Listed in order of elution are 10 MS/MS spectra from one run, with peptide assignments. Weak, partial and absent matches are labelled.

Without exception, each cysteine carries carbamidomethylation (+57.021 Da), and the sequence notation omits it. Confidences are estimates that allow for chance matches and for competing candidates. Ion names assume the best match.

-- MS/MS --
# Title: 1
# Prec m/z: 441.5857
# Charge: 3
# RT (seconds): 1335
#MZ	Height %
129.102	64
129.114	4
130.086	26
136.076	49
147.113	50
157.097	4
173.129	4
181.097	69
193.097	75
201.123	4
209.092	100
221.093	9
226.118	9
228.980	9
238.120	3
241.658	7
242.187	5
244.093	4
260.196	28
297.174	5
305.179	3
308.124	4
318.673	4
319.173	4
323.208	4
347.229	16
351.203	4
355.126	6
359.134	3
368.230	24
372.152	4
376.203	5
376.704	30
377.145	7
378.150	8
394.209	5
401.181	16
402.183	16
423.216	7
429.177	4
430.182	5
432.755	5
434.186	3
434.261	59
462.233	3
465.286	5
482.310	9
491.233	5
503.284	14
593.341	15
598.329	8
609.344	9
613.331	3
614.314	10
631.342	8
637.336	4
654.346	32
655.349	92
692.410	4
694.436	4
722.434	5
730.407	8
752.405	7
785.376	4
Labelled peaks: 147.113 is y1, 260.196 is y2, 503.284 is y5, 631.342 is y6, 730.407 is y7, 368.230 is b4, 465.286 is b5, 593.341 is b6, 297.174 is b6^2+, 692.410 is b7, 129.102 is y1-H2O, 130.086 is y1-NH3, 242.187 is y2-H2O, 613.331 is y6-H2O, 614.314 is y6-NH3, 351.203 is b4-NH3
Potential peptides:
1. KAPAPQVQGADLK | 0.99
Modified residues: none
Calculated monoisotopic mass: 1321.7354 Da
Mass error: -0.1 ppm
Explained intensity: 27%

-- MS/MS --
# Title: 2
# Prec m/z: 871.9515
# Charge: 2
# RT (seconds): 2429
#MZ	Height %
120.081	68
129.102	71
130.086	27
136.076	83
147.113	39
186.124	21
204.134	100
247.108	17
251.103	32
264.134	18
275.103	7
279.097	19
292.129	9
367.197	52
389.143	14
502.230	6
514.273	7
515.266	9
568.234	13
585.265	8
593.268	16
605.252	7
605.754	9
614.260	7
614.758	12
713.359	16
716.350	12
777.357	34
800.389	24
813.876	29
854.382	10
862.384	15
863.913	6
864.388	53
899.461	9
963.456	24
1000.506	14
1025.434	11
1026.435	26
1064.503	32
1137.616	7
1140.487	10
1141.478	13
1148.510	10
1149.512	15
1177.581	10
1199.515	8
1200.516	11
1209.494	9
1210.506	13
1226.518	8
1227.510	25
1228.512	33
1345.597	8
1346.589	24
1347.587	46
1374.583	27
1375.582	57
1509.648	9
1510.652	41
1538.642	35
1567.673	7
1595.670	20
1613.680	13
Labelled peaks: 147.113 is y1, 1137.616 is y10, 129.102 is y1-H2O, 130.086 is y1-NH3, 136.076 is immonium Y
Potential peptides:
1. AKDYQVDIYLTASQK | 0.60
2. other | 0.40

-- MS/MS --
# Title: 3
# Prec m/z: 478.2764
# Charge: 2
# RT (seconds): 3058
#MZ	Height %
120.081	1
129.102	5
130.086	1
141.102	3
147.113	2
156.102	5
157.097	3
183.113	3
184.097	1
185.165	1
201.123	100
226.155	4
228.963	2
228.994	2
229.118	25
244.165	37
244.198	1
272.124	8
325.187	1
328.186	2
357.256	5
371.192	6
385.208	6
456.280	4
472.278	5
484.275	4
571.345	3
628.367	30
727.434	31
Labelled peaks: 147.113 is y1, 244.165 is y2, 472.278 is y4, 571.345 is y5, 628.367 is y6, 727.434 is y7, 229.118 is b2, 328.186 is b3, 385.208 is b4, 484.275 is b5, 129.102 is y1-H2O, 130.086 is y1-NH3, 226.155 is y2-H2O, 201.123 is a2, 456.280 is a5, 157.097 is internal VG, 272.124 is internal GVD, 371.192 is internal VGVD
Potential peptides:
1. DIVGVDLPK | 0.99
Modified residues: none
Calculated monoisotopic mass: 954.5386 Da
Mass error: -0.4 ppm
Explained intensity: 91%

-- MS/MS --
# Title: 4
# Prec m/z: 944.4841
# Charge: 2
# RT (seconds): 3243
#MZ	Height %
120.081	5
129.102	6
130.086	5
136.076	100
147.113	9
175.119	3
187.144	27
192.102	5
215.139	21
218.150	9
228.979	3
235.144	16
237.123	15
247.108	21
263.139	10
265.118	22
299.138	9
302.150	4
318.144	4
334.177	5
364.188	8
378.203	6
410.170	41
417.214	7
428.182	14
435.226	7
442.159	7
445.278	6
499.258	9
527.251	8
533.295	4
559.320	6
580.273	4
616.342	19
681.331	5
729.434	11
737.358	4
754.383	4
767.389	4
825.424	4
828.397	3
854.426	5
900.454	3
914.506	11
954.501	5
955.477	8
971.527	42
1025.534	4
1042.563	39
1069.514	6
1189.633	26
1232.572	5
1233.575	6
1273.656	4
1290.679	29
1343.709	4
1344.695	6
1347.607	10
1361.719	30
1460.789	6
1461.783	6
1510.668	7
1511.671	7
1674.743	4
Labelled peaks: 147.113 is y1, 218.150 is y2, 445.278 is y4, 559.320 is y5, 616.342 is y6, 914.506 is y9, 971.527 is y10, 1042.563 is y11, 1189.633 is y12, 1290.679 is y13, 1361.719 is y14, 1460.789 is y15, 265.118 is b2, 428.182 is b3, 527.251 is b4, 129.102 is y1-H2O, 130.086 is y1-NH3, 954.501 is y10-NH3, 1025.534 is y11-NH3, 1273.656 is y13-NH3, 1343.709 is y14-H2O, 1344.695 is y14-NH3, 247.108 is b2-H2O, 410.170 is b3-H2O, 580.273 is b5-H2O, 681.331 is b6-H2O, 828.397 is b7-H2O, 237.123 is a2, 499.258 is a4, 235.144 is internal YV-CO, 263.139 is internal YV, 334.177 is internal YVA, 364.188 is internal TYV, 435.226 is internal TYVA, 120.081 is immonium F, 136.076 is immonium Y, 1461.783 is y15 isotope
Potential peptides:
1. YTYVATFAGGQLGNNIAK | 0.99
Modified residues: none
Calculated monoisotopic mass: 1886.9527 Da
Mass error: +0.5 ppm
Explained intensity: 75%

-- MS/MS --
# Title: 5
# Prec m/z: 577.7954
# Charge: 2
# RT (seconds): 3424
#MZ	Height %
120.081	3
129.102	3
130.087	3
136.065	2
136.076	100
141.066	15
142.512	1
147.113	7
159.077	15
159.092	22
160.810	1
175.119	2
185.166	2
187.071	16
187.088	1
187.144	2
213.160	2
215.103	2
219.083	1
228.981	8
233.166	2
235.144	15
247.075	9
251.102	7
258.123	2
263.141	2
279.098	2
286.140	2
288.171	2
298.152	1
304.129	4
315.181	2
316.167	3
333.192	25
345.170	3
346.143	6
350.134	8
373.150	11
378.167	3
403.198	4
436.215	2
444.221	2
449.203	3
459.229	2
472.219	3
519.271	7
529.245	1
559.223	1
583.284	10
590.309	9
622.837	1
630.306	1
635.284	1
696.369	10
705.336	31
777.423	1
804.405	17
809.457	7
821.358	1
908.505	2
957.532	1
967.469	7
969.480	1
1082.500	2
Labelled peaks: 175.119 is y1, 436.215 is y4, 583.284 is y5, 696.369 is y6, 809.457 is y7, 247.075 is b2, 346.143 is b3, 459.229 is b4, 219.083 is a2, 120.081 is immonium F
Potential peptides:
1. MDVLIFSSSR | 0.90
Modified residues: none
Calculated monoisotopic mass: 1153.5801 Da
Mass error: -3.4 ppm
Explained intensity: 12%

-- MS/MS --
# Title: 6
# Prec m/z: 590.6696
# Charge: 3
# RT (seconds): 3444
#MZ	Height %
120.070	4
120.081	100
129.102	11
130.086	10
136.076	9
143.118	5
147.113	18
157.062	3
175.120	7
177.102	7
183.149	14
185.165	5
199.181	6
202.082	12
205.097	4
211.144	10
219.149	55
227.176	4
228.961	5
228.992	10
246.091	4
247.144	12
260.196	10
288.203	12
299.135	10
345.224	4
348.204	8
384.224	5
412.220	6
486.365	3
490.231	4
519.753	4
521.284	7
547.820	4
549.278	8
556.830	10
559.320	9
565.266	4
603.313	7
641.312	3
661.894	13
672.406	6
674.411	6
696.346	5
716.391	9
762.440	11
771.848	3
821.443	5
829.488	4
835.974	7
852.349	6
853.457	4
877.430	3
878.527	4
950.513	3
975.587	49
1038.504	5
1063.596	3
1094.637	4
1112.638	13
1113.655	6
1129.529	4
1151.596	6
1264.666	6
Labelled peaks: 147.113 is y1, 260.196 is y2, 486.365 is y4, 878.527 is y7, 975.587 is y8, 1112.638 is y9, 556.830 is y9^2+, 661.894 is y11^2+, 762.440 is y13^2+, 835.974 is y14^2+, 247.144 is b2, 129.102 is y1-H2O, 130.086 is y1-NH3, 1094.637 is y9-H2O, 547.820 is y9-H2O^2+, 1038.504 is b9-NH3, 519.753 is b9-NH3^2+, 219.149 is a2, 183.149 is internal PL-CO, 199.181 is internal LL-CO, 202.082 is internal SN, 211.144 is internal PL, 227.176 is internal LL, 299.135 is internal SNP, 348.204 is internal PLH, 412.220 is internal SNPL, 490.231 is internal PYTQ, 603.313 is internal PYTQL, 120.081 is immonium F, 136.076 is immonium Y
Potential peptides:
1. VFSNPLHPYTQLLIK | 0.99
Modified residues: none
Calculated monoisotopic mass: 1768.9876 Da
Mass error: -0.4 ppm
Explained intensity: 70%

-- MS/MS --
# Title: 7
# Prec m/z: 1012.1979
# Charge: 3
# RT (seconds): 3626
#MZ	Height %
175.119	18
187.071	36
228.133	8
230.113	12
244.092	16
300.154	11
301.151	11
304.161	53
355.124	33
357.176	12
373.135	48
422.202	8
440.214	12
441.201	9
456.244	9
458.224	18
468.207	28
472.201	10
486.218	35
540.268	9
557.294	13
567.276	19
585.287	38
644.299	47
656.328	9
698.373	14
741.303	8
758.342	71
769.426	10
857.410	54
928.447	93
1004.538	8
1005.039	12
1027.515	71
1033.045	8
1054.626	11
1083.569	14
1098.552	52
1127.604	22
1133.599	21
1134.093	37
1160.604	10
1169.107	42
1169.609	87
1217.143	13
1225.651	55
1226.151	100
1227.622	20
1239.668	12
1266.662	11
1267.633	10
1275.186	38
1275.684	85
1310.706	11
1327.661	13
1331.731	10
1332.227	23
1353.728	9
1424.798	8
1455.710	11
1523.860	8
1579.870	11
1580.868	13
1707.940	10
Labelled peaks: 175.119 is y1, 304.161 is y2, 644.299 is y5, 758.342 is y6, 857.410 is y7, 928.447 is y8, 1027.515 is y9, 1098.552 is y10, 1327.661 is y12, 1455.710 is y14, 1133.599 is y21^2+, 1169.107 is y22^2+, 1225.651 is y23^2+, 1275.186 is y24^2+, 1331.731 is y25^2+, 187.071 is b2, 244.092 is b3, 373.135 is b4, 486.218 is b5, 585.287 is b6, 698.373 is b7, 1127.604 is b11, 1579.870 is b15, 1707.940 is b17, 1004.538 is b20^2+, 1160.604 is y22-NH3^2+, 1217.143 is y23-NH3^2+, 1266.662 is y24-NH3^2+, 355.124 is b4-H2O, 468.207 is b5-H2O, 567.276 is b6-H2O, 458.224 is a5, 557.294 is a6, 230.113 is internal TQ, 300.154 is internal GEI, 301.151 is internal ATQ, 357.176 is internal GGEI, 1005.039 is b20^2+ isotope, 1134.093 is y21^2+ isotope, 1169.609 is y22^2+ isotope, 1226.151 is y23^2+ isotope, 1275.684 is y24^2+ isotope, 1332.227 is y25^2+ isotope, 1580.868 is b15 isotope
Potential peptides:
1. EGGEIVIATTRPELLGATQAVAVNPQDER | 0.99
Modified residues: none
Calculated monoisotopic mass: 3033.5731 Da
Mass error: -0.4 ppm
Explained intensity: 88%

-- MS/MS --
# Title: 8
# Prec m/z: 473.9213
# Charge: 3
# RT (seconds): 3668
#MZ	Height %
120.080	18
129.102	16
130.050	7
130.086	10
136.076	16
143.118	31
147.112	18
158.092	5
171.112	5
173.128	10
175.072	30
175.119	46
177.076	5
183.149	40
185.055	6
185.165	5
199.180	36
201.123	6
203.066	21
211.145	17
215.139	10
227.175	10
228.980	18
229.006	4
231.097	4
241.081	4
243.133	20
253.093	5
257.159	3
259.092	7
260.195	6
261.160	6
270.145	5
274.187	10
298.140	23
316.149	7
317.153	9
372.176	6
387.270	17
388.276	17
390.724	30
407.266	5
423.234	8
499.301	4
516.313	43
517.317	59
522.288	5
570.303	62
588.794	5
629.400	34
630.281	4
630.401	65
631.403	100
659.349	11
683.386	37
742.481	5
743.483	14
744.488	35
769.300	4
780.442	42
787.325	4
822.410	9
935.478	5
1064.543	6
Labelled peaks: 147.112 is y1, 260.195 is y2, 407.266 is y3, 522.288 is y4, 659.349 is y5, 822.410 is y6, 1064.543 is y8, 227.175 is b2, 129.102 is y1-H2O, 130.086 is y1-NH3, 199.180 is a2, 120.080 is immonium F, 136.076 is immonium Y
Potential peptides:
1. IIEELYHDFLK | 0.90
Modified residues: none
Calculated monoisotopic mass: 1418.7446 Da
Mass error: -1.8 ppm
Explained intensity: 15%

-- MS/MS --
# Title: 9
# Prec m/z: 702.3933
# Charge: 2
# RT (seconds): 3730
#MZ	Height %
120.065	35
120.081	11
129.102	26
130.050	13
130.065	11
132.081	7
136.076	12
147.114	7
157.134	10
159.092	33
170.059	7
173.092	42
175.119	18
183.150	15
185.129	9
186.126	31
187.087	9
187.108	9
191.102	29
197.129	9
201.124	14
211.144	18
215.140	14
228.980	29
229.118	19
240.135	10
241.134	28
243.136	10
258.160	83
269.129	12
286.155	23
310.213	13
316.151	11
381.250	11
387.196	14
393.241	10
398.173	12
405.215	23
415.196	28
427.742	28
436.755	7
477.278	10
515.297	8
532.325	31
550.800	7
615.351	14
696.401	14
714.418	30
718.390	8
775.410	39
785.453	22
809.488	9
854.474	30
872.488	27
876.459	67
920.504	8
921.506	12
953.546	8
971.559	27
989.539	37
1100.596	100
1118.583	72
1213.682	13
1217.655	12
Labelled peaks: 120.065 is y1, 191.102 is y2, 405.215 is b3, 615.351 is b5, 714.418 is b6, 785.453 is b7, 872.488 is b8, 436.755 is b8^2+, 971.559 is b9, 1100.596 is b10, 550.800 is b10^2+, 1213.682 is b11, 173.092 is y2-H2O, 258.160 is b2-H2O, 387.196 is b3-H2O, 696.401 is b6-H2O, 854.474 is b8-H2O, 427.742 is b8-H2O^2+, 953.546 is b9-H2O, 477.278 is b9-H2O^2+, 157.134 is internal LA-CO, 183.150 is internal PL-CO, 185.129 is internal LA, 187.108 is internal SV, 201.124 is internal VE-CO, 211.144 is internal PL, 215.140 is internal EL-CO, 229.118 is internal VE, 243.136 is internal EL, 310.213 is internal PLV, 316.151 is internal SVE, 381.250 is internal PLVA, 120.081 is immonium F
Potential peptides:
1. KFEPLVASVELAT | 0.99
Modified residues: none
Calculated monoisotopic mass: 1402.7708 Da
Mass error: +0.9 ppm
Explained intensity: 53%

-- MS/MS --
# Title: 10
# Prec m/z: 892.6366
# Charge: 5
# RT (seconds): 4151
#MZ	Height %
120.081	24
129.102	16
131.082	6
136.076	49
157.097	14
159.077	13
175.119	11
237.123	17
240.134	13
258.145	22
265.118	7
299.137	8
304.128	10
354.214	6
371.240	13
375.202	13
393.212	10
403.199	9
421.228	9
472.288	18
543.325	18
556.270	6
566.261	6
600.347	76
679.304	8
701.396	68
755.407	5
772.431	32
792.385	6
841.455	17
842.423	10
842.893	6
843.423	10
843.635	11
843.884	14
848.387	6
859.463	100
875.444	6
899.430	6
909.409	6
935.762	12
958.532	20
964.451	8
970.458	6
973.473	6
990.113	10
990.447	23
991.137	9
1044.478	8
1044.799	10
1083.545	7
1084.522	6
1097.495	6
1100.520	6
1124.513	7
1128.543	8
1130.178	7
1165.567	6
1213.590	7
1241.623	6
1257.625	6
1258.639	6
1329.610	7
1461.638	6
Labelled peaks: 175.119 is y1, 371.240 is y3, 472.288 is y4, 543.325 is y5, 600.347 is y6, 701.396 is y7, 772.431 is y8, 859.463 is y9, 958.532 is y10, 157.097 is b2, 258.145 is b3, 1329.610 is b11, 964.451 is b16^2+, 1130.178 is b29^3+, 354.214 is y3-NH3, 755.407 is y8-NH3, 841.455 is y9-H2O, 421.228 is y9-H2O^2+, 1257.625 is y24-H2O^2+, 240.134 is b3-H2O, 403.199 is b4-H2O, 566.261 is b5-H2O, 129.102 is a2, 131.082 is internal GT-CO, 159.077 is internal GT, 237.123 is internal TY-CO, 265.118 is internal TY, 679.304 is internal PHSLED, 120.081 is immonium F, 136.076 is immonium Y
Potential peptides:
1. VGTYYGCQMLRPEQIMGFESAYKPHSLEDLVSATGATPVR | 0.90
Modified residues: only the fixed ones
Calculated monoisotopic mass: 4458.1447 Da
Mass error: +0.4 ppm
Explained intensity: 69%

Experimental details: Sample details: organism: Metallosphaera javensis and Candidatus Micrarchaeota ARM-1; material: whole cells; treatment: co-culture with symbiont ARM-1. The enzyme used for digestion was trypsin. Tandem mass spectra were obtained on Orbitrap Exploris 480 by means of HCD fragmentation.